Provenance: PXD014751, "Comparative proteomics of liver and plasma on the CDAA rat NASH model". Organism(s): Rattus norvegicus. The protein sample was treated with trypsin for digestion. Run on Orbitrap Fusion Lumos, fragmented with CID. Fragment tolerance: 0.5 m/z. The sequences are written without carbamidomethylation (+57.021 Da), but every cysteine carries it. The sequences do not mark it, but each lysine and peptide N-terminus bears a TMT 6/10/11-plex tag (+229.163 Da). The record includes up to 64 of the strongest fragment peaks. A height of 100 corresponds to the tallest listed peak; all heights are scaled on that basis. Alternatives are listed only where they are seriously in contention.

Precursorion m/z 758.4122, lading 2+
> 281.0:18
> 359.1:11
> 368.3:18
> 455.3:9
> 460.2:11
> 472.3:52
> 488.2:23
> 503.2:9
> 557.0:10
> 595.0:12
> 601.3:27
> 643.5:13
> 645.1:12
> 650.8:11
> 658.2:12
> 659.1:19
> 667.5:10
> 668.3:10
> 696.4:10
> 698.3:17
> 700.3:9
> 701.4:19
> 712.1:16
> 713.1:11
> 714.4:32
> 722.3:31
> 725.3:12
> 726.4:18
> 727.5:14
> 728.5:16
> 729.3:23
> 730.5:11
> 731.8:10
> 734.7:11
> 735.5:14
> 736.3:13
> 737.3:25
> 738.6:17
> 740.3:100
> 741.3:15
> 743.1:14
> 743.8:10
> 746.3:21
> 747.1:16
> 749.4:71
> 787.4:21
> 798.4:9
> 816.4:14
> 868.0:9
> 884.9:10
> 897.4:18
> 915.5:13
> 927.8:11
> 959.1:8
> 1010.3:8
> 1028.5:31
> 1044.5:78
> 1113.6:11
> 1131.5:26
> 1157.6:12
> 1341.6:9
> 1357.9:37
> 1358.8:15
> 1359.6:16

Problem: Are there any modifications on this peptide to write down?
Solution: No, none to report.

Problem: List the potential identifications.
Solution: EELQSVESPLR
How sure: 0.99

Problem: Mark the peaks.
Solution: b1 at 359.1 | y4-NH3 at 455.3 | a2 at 460.2 | y4 at 472.3 | b2 at 488.2 | b3 or y5 at 601.3 | y6 at 700.3 | a4 at 701.4 | b4 at 729.3 | b4 13C at 730.5 | p-H2O 2+ at 749.4 | y7 at 787.4 | b5-H2O at 798.4 | b5 at 816.4 | b6-H2O or y8-H2O at 897.4 | y8 or b6 at 915.5 | y9 at 1028.5 | b7 at 1044.5 | b8-H2O at 1113.6 | b8 at 1131.5 | y10 at 1157.6 | b10 at 1341.6

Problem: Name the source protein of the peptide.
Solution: Constitutive coactivator of peroxisome proliferator-activated receptor gamma (Fam120b, A0A0G2K8J8), residues 585 to 595; it is shared, with other genes numbering 1.

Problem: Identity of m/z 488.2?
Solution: m/z 488.2 is due to b2, that is, the first 2 residues (EE), charge 1+.